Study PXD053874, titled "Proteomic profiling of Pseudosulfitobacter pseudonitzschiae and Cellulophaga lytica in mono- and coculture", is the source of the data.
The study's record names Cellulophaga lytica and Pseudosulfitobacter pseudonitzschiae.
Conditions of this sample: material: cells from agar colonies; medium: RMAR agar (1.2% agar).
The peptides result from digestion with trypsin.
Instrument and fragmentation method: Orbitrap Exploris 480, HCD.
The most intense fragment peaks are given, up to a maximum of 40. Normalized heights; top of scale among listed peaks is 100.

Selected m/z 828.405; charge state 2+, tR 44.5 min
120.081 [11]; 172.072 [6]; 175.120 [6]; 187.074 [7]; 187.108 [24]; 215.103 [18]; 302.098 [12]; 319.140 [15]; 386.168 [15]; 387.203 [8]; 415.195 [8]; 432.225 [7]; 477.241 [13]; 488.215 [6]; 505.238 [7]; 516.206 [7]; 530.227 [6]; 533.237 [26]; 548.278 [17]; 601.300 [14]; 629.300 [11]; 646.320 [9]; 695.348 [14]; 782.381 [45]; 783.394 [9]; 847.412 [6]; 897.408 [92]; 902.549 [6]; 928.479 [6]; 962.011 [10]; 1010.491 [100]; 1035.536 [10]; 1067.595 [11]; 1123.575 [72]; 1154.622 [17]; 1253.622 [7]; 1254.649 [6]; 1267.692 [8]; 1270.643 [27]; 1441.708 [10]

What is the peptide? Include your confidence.
DVGNFLIDSFASNTR
Estimated probability: 99%

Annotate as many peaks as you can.
| m/z | ion |
|---|---|
| 120.081 | Imm-F |
| 172.072 | int. GN |
| 175.120 | y1 |
| 187.108 | a2 |
| 215.103 | b2 |
| 319.140 | int. GNF |
| 386.168 | b4 |
| 432.225 | int. GNFL |
| 477.241 | y4 |
| 505.238 | a5 |
| 516.206 | b5-NH3 |
| 533.237 | b5 |
| 548.278 | y5 |
| 629.300 | b6-NH3 |
| 646.320 | b6 |
| 695.348 | y6 |
| 782.381 | y7 |
| 897.408 | y8 |
| 1010.491 | y9 |
| 1123.575 | y10 |
| 1253.622 | y11-NH3 |
| 1270.643 | y11 |
| 1441.708 | y13 |

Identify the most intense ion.
Ion: y9. m/z: 1010.491. Corresponds to the last 9 residues (IDSFASNTR), charge 1+.

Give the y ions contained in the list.
y1, y4, y5, y6, y7, y8, y9, y10, y11 and y13.

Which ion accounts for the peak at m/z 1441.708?
Peak m/z 1441.708 -> y13: the last 13 residues (GNFLIDSFASNTR), charge 1+.

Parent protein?
Putative CBS domain and cyclic nucleotide-regulated nucleotidyltransferase (Celly_2061, F0REA8, Cellulophaga lytica), residues 124 to 138.